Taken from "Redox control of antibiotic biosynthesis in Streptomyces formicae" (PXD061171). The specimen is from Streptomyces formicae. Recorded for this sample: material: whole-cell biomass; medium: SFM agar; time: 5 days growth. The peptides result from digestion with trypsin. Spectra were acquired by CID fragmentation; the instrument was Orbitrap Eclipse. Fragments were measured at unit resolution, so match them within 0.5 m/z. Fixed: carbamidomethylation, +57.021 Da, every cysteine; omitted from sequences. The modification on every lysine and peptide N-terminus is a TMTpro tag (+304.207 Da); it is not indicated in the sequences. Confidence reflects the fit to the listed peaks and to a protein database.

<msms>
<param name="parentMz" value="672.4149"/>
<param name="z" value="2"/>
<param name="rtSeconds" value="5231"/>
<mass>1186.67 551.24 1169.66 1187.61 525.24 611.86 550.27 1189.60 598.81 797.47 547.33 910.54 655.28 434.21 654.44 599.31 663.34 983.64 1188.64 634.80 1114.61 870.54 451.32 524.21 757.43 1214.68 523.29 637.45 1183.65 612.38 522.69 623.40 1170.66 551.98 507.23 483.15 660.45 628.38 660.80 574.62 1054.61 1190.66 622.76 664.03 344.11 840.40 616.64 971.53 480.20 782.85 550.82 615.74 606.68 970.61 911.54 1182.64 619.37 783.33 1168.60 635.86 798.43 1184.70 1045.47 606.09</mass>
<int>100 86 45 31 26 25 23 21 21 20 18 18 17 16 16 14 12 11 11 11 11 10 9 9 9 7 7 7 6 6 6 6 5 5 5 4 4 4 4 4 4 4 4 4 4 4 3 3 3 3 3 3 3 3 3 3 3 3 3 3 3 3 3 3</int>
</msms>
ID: EIPLLLADR (confidence 0.99)
Explained intensity: 24% | Bond coverage: 7 of 8 | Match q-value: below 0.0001 | Observed mass: 1342.815 Da | Residues the ladder does not order: P3-L4
Fragment annotation: 797.47: y7 | 910.54: y8 +I | 434.21: b1 +E | 547.33: b2 +I | 757.43: b4 +PL | 870.54: b5 +L | 983.64: b6 +L | 1054.61: b7 +A | 1169.66: b8 +D | 344.11: y3-NH3 | 663.34: parent-H2O^2+ | 798.43: y7 isotope | 911.54: y8 isotope | 1170.66: b8 isotope